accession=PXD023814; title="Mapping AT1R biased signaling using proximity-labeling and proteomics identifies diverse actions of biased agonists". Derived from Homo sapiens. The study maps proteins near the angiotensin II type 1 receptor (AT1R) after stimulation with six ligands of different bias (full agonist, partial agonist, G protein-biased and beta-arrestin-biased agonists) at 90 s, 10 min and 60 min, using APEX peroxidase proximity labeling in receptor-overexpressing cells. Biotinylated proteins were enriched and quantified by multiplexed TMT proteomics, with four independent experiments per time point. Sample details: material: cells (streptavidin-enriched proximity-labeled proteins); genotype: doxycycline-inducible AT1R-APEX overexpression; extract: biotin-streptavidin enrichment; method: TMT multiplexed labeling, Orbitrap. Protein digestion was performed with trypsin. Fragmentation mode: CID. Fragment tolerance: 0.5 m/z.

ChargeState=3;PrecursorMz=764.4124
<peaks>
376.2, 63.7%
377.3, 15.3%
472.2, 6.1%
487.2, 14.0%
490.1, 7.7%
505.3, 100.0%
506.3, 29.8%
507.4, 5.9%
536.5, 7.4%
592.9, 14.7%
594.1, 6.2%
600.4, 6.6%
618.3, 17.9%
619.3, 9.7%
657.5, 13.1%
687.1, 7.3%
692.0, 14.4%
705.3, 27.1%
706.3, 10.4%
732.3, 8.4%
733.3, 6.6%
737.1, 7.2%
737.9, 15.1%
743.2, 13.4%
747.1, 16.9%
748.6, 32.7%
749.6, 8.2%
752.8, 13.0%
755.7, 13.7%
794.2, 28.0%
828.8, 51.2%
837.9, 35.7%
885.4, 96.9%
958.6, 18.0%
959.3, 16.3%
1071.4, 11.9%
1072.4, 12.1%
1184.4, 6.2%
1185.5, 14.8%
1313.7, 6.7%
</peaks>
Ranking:
- (+229.16)-EGALGEADVIEC(+57.02)LSLEK(+229.16) - 0.99
Molecular formula: C93[13C]8H169N21[15N]2O34S; Monoisotopic mass: 2290.2132 Da; Error: +0.9 ppm; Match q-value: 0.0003; Species: Homo sapiens; Order not shown by the fragments: E1-V9, C12-L13
Ions assigned: y1 (376.2), y1 M+1 (377.3), y6++ (490.1), y2 (505.3), y2 M+1 (506.3), b9++ (536.5), b10++ (592.9), y3 (618.3), y3 M+1 (619.3), b11++ or b5 (657.5), y4 (705.3), y4 M+1 (706.3), b13++ (794.2), b14++ (837.9), b16++ (958.6), b9 (1071.4), b10 (1184.4), b11 (1313.7)